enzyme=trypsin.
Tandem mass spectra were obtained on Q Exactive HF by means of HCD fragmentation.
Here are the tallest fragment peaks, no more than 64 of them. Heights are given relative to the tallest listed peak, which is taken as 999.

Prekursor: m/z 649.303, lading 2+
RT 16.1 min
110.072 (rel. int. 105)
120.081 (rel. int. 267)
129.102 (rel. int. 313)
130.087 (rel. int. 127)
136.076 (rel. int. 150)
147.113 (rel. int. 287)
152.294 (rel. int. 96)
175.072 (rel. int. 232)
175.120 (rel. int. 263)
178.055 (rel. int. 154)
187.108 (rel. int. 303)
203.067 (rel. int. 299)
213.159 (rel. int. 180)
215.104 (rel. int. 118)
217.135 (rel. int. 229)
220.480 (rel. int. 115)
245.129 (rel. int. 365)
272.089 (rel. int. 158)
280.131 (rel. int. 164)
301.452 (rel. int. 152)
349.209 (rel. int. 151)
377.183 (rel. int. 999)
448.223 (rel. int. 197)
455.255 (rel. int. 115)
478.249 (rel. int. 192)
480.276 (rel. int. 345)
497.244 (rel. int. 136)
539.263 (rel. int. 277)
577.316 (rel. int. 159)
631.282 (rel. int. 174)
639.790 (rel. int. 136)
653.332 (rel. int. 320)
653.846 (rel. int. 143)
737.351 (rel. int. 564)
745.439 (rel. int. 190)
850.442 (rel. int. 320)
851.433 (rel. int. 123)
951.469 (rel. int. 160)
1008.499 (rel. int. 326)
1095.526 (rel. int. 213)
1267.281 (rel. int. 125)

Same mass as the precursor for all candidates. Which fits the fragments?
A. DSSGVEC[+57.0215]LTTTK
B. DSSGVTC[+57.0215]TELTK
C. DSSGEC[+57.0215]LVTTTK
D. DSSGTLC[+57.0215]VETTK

Option: D; peptide: DSSGTLC[+57.0215]VETTK. For the b and y ions, the match counts are 6 for A, 5 for B, 6 for C and 10 for D.

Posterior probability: 99%
Peak labels: y1-H2O 129.102; y1-NH3 130.087; y1 147.113; a2 175.072; b2 203.067; b3-H2O 272.089; y3 349.209; y4 478.249; y10-H2O++ 539.263; y5 577.316; y6 737.351; y7 850.442; y8 951.469; y9 1008.499; y10 1095.526